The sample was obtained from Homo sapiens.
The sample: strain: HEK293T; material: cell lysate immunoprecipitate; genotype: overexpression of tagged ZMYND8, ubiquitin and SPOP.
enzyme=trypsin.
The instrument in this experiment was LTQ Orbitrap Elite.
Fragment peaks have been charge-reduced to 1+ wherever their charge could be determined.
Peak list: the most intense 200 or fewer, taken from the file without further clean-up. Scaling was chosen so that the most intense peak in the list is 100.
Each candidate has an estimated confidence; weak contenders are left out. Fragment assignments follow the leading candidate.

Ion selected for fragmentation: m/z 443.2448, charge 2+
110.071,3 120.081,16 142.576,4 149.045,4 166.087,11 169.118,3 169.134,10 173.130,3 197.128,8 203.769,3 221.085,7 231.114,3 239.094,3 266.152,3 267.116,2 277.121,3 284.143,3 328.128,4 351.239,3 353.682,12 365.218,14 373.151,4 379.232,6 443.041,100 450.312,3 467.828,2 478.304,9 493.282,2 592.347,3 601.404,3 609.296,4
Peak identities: imm F = 120.081 | y1 = 166.087 | a2 = 169.134 | b2 = 197.128 | internal-PPA = 266.152 | y2-17 = 277.121 | b4 = 365.218 | internal-PPAI = 379.232 | a5 = 450.312 | b5 = 478.304 | internal-PPAIN = 493.282 | b6 = 592.347
Top candidate: VPPAINQF
Estimated confidence: secure
Mods: none
Molecular formula: C42H64N10O11
Organism: Homo sapiens
Cleavage: one end was not made by the enzyme